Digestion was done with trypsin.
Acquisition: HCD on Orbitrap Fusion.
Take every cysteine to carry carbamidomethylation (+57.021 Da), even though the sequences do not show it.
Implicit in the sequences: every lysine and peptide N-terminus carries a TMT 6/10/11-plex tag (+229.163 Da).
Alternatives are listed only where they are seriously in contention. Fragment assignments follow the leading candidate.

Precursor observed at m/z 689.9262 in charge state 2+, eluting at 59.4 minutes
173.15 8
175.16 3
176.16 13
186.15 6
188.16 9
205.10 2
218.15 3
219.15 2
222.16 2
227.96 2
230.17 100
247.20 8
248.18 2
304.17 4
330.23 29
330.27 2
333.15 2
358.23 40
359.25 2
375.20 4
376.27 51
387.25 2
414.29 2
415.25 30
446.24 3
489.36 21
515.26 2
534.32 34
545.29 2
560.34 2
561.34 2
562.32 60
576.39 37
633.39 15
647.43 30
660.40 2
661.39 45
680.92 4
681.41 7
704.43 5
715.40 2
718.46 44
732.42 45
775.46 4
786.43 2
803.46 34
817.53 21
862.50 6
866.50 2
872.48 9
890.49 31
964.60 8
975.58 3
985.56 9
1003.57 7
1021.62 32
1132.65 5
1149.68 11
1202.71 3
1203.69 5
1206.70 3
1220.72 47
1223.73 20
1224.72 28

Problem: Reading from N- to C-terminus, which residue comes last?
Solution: K, that is, lysine.

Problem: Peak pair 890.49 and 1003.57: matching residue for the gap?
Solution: The spacing of 113.08 matches leucine or isoleucine (L/I), whose residue mass is 113.08.

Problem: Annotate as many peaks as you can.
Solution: 230.17: intact tag | 562.32: b3 | 376.27: y1 | 732.42: b5 | 661.39: b4 | 718.46: y5 | 358.23: b1 | 576.39: y3 | 534.32: a3 | 803.46: b6 | 1021.62: y8 | 890.49: b7 | 415.25: b2 | 647.43: y4 | 330.23: a1 | 489.36: y2 | 817.53: y6 | 633.39: a4 | 872.48: b7-18 | 985.56: b8-18 | 964.60: y7 | 681.41: prec-17^2 | 1003.57: b8 | 862.50: a7 | 704.43: a5 | 680.92: prec-18^2 | 775.46: a6 | 304.17: internal GFV | 375.20: internal GFVA | 975.58: a8 | 387.25: a2 | 205.10: internal GF | 715.40: b5-17 | 786.43: b6-17 | 545.29: b3-17 | 359.25: y1-17

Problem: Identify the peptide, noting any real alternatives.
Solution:
  QGFVAASIK	very high, 99%

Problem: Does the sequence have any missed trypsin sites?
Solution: The peptide contains none.